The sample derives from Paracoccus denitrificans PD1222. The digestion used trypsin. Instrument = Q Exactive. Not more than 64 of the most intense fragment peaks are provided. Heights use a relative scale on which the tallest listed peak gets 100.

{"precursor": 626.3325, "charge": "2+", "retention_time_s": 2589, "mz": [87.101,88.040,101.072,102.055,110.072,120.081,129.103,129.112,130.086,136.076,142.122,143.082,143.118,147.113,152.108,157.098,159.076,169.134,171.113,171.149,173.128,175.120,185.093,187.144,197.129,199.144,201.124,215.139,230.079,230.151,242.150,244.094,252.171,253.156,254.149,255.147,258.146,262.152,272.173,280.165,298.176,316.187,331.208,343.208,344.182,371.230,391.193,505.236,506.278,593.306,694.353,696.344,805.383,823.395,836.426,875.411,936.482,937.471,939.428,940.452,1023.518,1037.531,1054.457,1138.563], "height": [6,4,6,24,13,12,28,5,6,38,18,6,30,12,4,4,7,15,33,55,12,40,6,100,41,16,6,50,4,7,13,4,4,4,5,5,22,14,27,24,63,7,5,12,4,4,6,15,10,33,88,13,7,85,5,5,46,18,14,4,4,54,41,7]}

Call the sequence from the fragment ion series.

At charge 2+, a precursor m/z of 626.3325 gives a neutral mass of 1250.650 Da.

We read the y series from the C-terminus, starting from water plus a proton (19.018):
y1 175.120: +156.102 = R
y2 272.173: +97.053 = P
y3 343.208: +71.035 = A
y4 506.278: +163.070 = Y
y5 593.306: +87.028 = S
y6 694.353: +101.047 = T
y7 823.395: +129.042 = E
y8 936.482: +113.087 = L/I
y9 1037.531: +101.049 = T
Remaining mass between the last y ion and MH+: 214.13 = possibly L/I + T (order not shown)

b series | from N-terminus | start H+ (1.007):
b2 215.139: +214.132 = possibly L/I + T (order not shown)
b3 316.187: +101.048 = T

These steps get as far as [gap 214.132]TLETSYAPR, leaving the gaps open. Each L may be isoleucine.

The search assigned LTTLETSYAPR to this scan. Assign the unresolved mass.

LT accounts for the 214.132 gap (calc. 214.132).
The peptide's calculated mass is 1250.651 Da.

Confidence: very high, 99%
Assignments: 175.120 y1; 272.173 y2; 343.208 y3; 506.278 y4; 593.306 y5; 694.353 y6; 823.395 y7; 936.482 y8; 1037.531 y9; 215.139 b2; 316.187 b3; 255.147 y2-NH3; 805.383 y7-H2O; 197.129 b2-H2O; 298.176 b3-H2O; 187.144 a2; 344.182 int. TLE; 102.055 immonium E; 136.076 immonium Y